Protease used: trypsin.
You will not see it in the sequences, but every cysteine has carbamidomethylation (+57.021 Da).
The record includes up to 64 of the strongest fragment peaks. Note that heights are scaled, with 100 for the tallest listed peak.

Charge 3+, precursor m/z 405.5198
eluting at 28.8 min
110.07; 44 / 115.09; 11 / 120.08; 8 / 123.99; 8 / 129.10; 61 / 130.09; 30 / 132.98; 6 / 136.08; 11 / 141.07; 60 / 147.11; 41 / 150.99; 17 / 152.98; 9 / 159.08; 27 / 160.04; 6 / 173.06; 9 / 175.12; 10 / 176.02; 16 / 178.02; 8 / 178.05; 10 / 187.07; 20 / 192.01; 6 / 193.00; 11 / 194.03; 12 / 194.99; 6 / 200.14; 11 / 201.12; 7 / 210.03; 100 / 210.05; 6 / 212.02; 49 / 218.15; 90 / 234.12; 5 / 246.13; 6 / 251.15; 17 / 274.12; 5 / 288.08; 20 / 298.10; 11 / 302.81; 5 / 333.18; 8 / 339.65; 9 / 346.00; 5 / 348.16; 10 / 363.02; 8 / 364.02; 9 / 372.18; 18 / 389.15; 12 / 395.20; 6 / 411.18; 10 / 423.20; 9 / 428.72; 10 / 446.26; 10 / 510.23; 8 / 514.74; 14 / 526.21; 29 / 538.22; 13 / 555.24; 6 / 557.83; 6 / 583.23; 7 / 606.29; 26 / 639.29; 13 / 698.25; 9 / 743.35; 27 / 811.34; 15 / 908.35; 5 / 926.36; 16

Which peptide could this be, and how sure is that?
ADGDLHCLDAK
Confidence in the match: almost certain, 99%

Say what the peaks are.
y1: 147.11
y2: 218.15
y3: 333.18
y4: 446.26
y5: 606.29
y6: 743.35
y6++: 372.18
y7++: 428.72
y9++: 514.74
b2: 187.07
y1-H2O: 129.10
y1-NH3: 130.09
y2-H2O: 200.14
y2-NH3: 201.12
a2: 159.08
int(DGD): 288.08
int(CLD): 389.15
int(LHC): 411.18
int(GDLH): 423.20
int(DLHC): 526.21
H immonium: 110.07

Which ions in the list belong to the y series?
y1, y2, y3, y4, y5, y6, y7 and y9.

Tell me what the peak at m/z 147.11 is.
Assignment for m/z 147.11: y1, i.e. the last residue (K), charge 1+.